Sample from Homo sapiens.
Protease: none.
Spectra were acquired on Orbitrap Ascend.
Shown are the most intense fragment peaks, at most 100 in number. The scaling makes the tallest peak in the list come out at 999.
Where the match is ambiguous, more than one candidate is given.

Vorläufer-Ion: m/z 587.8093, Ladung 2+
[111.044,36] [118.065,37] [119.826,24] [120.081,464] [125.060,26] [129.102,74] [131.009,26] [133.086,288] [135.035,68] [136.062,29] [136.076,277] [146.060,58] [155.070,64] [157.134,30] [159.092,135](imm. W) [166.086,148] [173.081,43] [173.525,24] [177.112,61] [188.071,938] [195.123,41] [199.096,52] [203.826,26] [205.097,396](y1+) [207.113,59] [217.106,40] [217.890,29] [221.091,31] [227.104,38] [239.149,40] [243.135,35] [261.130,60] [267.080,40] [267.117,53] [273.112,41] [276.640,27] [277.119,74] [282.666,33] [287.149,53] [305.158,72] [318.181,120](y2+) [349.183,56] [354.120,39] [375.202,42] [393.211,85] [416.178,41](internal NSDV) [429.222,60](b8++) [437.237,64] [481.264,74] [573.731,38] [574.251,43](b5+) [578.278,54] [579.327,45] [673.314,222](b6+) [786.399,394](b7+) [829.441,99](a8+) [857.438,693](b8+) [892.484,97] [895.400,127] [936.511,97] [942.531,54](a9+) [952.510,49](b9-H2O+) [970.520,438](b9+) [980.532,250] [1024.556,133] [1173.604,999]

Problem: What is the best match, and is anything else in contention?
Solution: KENSDVIALW, 99%

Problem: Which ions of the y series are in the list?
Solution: y1 and y2.